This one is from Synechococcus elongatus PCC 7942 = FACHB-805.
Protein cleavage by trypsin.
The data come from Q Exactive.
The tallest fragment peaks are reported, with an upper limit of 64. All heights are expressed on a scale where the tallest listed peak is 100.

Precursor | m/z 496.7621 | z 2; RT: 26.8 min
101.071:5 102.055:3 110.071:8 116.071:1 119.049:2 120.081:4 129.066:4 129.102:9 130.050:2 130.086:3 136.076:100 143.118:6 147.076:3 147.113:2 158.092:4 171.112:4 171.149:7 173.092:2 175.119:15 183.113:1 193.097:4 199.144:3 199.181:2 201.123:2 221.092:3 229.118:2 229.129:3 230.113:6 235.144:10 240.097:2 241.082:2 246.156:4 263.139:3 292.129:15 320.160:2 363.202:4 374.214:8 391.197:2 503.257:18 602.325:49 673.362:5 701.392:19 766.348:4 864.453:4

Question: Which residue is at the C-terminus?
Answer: Arginine (R).

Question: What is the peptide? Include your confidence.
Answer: AGYVVEQAR
Reliability: very strong, 99%

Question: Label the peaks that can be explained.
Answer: 175.119 y1, 246.156 y2, 374.214 y3, 503.257 y4, 602.325 y5, 701.392 y6, 864.453 y7, 129.066 b2, 292.129 b3, 391.197 b4, 158.092 y1-NH3, 229.129 y2-NH3, 101.071 a2, 363.202 a4, 171.149 internal VV-CO, 193.097 internal GY-CO, 199.144 internal VV, 201.123 internal VE-CO, 221.092 internal GY, 229.118 internal VE, 235.144 internal YV-CO, 263.139 internal YV, 320.160 internal GYV, 102.055 E immonium, 136.076 Y immonium

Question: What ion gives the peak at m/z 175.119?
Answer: The peak at m/z 175.119 is the ion y1, which here means the last residue (R), charge 1+.

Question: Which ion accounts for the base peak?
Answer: Ion: Y immonium. m/z: 136.076. Corresponds to the immonium ion of tyrosine.

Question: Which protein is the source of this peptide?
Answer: histidine kinase (Synpcc7942_1014, Q31PH5), residues 826 to 834 (other genes whose proteins hold it: 1).